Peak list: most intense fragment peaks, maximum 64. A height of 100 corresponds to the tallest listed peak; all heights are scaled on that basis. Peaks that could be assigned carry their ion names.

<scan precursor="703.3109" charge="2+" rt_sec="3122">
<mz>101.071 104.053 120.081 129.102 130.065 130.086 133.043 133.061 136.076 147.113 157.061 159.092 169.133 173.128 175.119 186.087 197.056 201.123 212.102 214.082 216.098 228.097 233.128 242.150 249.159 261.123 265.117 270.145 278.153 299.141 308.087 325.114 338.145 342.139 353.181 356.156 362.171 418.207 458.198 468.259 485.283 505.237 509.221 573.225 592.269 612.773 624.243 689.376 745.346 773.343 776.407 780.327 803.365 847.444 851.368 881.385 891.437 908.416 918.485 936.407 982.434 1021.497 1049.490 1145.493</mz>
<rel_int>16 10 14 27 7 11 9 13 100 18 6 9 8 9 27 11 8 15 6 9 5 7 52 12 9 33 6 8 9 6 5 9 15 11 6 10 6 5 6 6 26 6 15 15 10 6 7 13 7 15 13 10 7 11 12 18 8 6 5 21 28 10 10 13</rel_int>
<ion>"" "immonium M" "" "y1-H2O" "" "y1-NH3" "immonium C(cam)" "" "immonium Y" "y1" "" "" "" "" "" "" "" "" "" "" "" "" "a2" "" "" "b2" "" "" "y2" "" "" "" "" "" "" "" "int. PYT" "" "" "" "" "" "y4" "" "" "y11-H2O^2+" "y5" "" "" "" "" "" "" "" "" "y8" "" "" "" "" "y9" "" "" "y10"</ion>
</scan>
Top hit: YPYTGSLDC[Carbamidomethyl]AMK
Chance of being right: 99%
Modified residues: carbamidomethylation on C9; Precursor error: +1.3 ppm; Precursor neutral mass: 1404.607 Da

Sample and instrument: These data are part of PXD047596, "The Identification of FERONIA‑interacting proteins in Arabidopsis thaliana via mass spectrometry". Species sampled: Arabidopsis thaliana. Digested with trypsin. Mass spectrometer Q Exactive HF-X, fragmentation HCD.